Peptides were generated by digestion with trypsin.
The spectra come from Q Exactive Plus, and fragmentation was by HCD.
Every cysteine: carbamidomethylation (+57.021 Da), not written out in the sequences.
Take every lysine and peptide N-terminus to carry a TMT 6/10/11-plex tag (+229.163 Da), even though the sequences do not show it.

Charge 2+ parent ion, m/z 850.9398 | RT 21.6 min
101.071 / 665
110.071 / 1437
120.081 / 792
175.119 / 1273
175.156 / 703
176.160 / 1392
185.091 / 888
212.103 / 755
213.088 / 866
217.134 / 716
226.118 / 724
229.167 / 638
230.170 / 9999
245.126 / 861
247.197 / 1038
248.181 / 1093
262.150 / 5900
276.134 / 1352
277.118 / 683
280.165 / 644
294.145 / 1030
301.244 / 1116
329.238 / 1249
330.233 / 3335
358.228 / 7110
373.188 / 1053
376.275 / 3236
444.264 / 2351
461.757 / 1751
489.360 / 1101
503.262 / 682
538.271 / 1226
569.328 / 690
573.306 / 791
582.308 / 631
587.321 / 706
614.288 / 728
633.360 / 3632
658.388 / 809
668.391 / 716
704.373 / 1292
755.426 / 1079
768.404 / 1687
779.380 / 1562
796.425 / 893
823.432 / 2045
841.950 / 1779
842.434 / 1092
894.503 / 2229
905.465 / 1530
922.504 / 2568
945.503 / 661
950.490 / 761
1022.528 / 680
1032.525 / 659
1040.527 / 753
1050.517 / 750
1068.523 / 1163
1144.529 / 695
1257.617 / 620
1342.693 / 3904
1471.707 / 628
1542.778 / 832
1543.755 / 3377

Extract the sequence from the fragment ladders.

With m/z 850.9398 and charge 2+, the precursor has a neutral mass of 1699.865 Da.

Starting from water plus a proton (19.018), the y series reads from the C-terminus:
y1 376.275: +357.257 = K(+229.16)
y3 633.360: +257.085 = a gap (could be C(+57.02) + P, or E + Q, in either order)
y4 796.425: +163.065 = Y
y? 1144.529: +348.104 = a gap (residues unknown)
y? 1257.617: +113.088 = L/I
Step from the last y ion to MH+: 443.26 = a gap (could be D + V, after taking off the terminal +229.16, in either order)

b series, reading in from the N-terminus, initial value a proton (1.007):
b1 329.238: +328.231 = V with the terminal +229.16
b2 444.264: +115.026 = D
b4 658.388: +214.124 = a gap (could be L/I + T, in either order)
b6 905.465: +247.077 = a gap (could be C(+57.02) + S, in either order)
b7 1068.523: +163.058 = Y
Step from the last b ion to MH+ less water: 614.34 = a gap (residues unknown)

Between the cleavages of b 658.388 and y 1144.529, by the precursor mass: 101.04 = T

These steps get as far as VDLT(247.077 Da)Y(257.085 Da)K, leaving the gaps open. Leu and Ile weigh the same, so both are written L.

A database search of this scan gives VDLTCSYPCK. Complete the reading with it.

C[Carbamidomethyl]S weighs 247.063, for the gap of 247.077.
PC[Carbamidomethyl] weighs 257.083, for the gap of 257.085.
Its calculated mass is 1699.868 Da, and the precursor gives 1699.865.

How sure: very strong
Explained peaks:
cleaved tag	230.170
a1	301.244
b1	329.238
y1	376.275
b2	444.264
y3	633.360
b4	658.388
y4	796.425
p-NH3^2	842.434
b6	905.465
a7	1040.527
b7-H2O	1050.517
b7	1068.523
y7	1144.529
y8	1257.617